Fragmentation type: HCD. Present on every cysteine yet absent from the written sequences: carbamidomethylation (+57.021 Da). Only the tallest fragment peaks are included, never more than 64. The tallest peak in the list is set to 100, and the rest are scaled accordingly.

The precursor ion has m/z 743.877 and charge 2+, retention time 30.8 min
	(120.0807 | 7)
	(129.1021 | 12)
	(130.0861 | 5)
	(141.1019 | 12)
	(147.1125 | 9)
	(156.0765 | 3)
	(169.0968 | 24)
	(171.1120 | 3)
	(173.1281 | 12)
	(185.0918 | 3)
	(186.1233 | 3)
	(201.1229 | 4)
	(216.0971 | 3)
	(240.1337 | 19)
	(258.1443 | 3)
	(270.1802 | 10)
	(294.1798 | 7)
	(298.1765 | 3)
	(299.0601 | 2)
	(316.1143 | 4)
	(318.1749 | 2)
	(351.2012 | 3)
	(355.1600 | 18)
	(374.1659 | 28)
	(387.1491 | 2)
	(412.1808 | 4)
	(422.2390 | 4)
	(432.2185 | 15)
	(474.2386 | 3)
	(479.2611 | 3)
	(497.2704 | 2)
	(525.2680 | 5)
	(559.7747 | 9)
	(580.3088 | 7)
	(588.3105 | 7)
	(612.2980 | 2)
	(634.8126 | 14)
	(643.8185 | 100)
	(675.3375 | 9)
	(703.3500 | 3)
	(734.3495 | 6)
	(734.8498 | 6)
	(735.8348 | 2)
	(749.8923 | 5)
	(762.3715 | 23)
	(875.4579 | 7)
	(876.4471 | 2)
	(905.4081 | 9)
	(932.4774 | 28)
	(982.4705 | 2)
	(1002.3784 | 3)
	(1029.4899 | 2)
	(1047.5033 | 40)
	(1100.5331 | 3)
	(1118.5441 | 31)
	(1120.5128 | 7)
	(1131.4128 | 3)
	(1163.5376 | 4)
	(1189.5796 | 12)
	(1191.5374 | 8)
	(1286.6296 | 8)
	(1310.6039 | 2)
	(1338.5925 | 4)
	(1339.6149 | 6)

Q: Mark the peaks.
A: 643.82: y16++, 1047.50: y13+, 1118.54: y14+, 932.48: y12+, 169.10: int. PA, 762.37: y10+, 240.13: int. PAA, 355.16: int. PAAN(+0.98), 432.22: y6+, 634.81: y16-H2O++, 173.13: a2+, 141.10: int. PA-CO, 129.10: y1-H2O+, 1189.58: y15+, 270.18: a3+, 559.77: y14++, 675.34: y9+, 147.11: y1+, 1286.63: y16+, 875.46: y11+, 588.31: y8+, 130.09: y1-NH3+, 525.27: int. PAAN(+0.98)GL, 422.24: b5-H2O+, 412.18: int. PAAN(+0.98)G, 201.12: b2+, 1100.53: y14-H2O+, 298.18: b3+, 186.12: y2-H2O+, 258.14: int. GLS, 351.20: b4-H2O+, 171.11: int. GL, 1029.49: y13-H2O+, 318.17: y4+, 612.30: b7+

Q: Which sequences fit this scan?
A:
1) SLPAAN(+0.98)GLSSGVGGGGGK | 99%
Probably mixed in: RNVGFESDTGGAFK (2+, m/z 742.86): 294.18: y2+, 479.26: y5+, 580.31: y6+, 703.35: b6+, 905.41: b8+, 1191.54: b12+